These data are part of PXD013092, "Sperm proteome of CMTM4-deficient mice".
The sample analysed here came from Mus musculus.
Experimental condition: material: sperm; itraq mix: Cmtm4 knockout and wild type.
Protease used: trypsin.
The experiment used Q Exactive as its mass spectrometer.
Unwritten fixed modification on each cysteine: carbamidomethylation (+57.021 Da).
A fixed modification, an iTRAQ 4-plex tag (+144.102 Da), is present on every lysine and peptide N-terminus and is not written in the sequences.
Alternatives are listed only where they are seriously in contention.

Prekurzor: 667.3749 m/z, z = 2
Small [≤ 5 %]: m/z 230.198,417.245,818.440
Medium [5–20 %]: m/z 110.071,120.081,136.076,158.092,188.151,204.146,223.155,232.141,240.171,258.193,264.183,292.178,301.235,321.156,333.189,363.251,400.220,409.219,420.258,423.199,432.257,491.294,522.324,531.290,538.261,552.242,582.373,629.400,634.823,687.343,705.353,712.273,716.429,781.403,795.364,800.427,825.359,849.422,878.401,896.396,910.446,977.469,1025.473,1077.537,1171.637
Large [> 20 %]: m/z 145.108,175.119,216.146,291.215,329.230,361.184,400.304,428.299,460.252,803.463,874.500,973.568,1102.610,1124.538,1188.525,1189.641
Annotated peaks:
145.11: tag ion
158.09: y1-NH3
175.12: y1
204.15: a1
232.14: b1
333.19: a2
361.18: b2
400.22: y3-NH3
417.25: y3
432.26: a3
460.25: b3
531.29: b4
629.40: y5
687.34: b6-H2O
705.35: b6
716.43: y6
800.43: b7-H2O
803.46: y7
818.44: b7
874.50: y8
973.57: y9
1102.61: y10
Best candidate: SEVASSLVLER (confident, 99%)
Theoretical neutral mass: 1332.7371 Da; Matched intensity: 37%; From protein: Single-stranded DNA-binding protein, mitochondrial (Ssbp1, Q9CYR0); Position in protein: 18-28